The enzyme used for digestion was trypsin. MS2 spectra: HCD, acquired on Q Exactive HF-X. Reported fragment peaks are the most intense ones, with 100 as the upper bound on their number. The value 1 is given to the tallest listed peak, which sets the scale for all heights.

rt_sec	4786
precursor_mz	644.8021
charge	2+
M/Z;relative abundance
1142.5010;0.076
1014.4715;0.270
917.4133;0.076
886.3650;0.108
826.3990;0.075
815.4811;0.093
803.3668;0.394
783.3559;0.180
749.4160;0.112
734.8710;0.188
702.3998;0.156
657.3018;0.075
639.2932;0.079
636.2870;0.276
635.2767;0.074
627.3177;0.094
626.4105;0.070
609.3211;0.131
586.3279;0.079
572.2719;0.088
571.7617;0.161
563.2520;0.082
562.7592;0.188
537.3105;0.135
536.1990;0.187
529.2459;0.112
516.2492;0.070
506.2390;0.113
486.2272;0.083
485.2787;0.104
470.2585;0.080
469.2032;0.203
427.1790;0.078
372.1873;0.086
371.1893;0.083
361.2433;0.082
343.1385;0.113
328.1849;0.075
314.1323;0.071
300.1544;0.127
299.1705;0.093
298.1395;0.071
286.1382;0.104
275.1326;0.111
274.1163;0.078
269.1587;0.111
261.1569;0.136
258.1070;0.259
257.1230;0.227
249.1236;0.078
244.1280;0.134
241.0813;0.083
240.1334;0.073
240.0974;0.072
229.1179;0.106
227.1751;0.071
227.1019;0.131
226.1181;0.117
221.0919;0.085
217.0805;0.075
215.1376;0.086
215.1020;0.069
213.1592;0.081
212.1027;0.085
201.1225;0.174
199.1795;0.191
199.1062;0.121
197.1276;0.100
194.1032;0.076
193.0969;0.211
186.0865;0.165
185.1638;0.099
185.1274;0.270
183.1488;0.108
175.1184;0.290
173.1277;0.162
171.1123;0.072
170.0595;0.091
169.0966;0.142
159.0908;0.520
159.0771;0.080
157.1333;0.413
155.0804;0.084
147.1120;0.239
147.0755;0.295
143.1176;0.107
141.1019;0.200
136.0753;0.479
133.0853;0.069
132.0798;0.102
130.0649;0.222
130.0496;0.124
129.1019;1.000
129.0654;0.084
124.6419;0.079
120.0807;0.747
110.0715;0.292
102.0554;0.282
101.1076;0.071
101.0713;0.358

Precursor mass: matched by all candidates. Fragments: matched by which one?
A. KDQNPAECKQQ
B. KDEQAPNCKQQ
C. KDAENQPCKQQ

A (KDQNPAECKQQ). Ion types: b and y; matched: 13 for A, 9 for B and 8 for C.

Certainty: almost certain, 99%
Peak assignments: {"101.0713": "Q immonium", "101.1076": "a1", "102.0554": "E immonium", "129.0654": "y1-18", "130.0496": "y1-17", "147.0755": "y1", "226.1181": "b2-18", "227.1019": "b2-17", "244.1280": "b2", "257.1230": "y2-18", "258.1070": "y2-17", "275.1326": "y2", "298.1395": "int. PAE", "372.1873": "b3", "469.2032": "b4-17", "486.2272": "b4", "506.2390": "y4", "562.7592": "b10-18^2", "563.2520": "b10-17^2", "571.7617": "b10^2", "635.2767": "y5", "636.2870": "p-17^2", "657.3018": "int. PAECKQ", "783.3559": "b7", "803.3668": "y7", "886.3650": "b8", "917.4133": "y8", "1014.4715": "b9"}